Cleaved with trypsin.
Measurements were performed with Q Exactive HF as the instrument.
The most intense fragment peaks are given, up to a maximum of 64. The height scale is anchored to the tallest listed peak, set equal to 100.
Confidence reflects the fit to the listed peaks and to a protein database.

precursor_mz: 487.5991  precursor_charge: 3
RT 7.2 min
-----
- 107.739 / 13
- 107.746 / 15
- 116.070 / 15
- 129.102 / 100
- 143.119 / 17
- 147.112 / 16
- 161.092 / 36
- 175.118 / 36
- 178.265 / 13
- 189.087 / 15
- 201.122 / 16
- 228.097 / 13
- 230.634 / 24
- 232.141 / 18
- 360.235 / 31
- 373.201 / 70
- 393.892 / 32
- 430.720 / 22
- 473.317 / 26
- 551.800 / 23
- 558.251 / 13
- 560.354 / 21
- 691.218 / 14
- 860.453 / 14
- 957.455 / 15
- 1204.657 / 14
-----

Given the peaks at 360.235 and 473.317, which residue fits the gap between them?
The observed gap, 113.082, agrees with the residue mass of leucine or isoleucine (L/I), 113.084.

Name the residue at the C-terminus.
Arginine [R].

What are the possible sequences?
TSGLKNANDSLKGR (confidence 0.99)

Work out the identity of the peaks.
161.092 [a2], 175.118 [y1], 189.087 [b2], 228.097 [b3-H2O], 232.141 [y2], 360.235 [y3], 473.317 [y4], 551.800 [y10(2+)], 560.354 [y5], 860.453 [y8]

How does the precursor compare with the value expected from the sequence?
Compared with the calculated m/z (487.5987), the error amounts to +0.8 ppm.

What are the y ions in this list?
y1, y2, y3, y4, y5, y8 and y10.